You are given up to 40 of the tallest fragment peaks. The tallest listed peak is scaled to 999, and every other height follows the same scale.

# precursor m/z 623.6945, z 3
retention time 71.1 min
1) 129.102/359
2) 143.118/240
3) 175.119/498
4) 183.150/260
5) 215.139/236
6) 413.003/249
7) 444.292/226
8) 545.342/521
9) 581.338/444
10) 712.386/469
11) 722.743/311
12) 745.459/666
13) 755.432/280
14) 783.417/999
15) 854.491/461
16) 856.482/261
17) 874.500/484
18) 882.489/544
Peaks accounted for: y1 175.119; internal-LT 215.139; y4 444.292; y5 545.342; b5 581.338; b6 712.386; y7 745.459; b7 783.417; a8 854.491; y8-H2O 856.482; y8 874.500; b8 882.489
Candidates, best first:
1. ERPVVMAVLESLTGVLR: firm
Modifications: none; Elemental formula: C82H145N23O24S; Monoisotopic mass: 1868.0554 Da; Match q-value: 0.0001; Residues whose order the peaks leave open: E1-V5, S11-L12, G14-L16

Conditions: The specimen is from Mus musculus. The study asks how chaperone-mediated autophagy (CMA) supports hematopoietic stem cell function, protein quality control and fatty acid metabolism upon stimulation and with age. Sorted mouse LSK cells were profiled by gel-based proteomics, where each gel band is a separate run. Conditions of this sample: material: LSK cells (Lin- Sca-1+ c-Kit+ hematopoietic stem and progenitor cells); method: GeLC-MS/MS, Q Exactive HF, positive ion mode; fraction: gel band 04. Proteolysis: trypsin.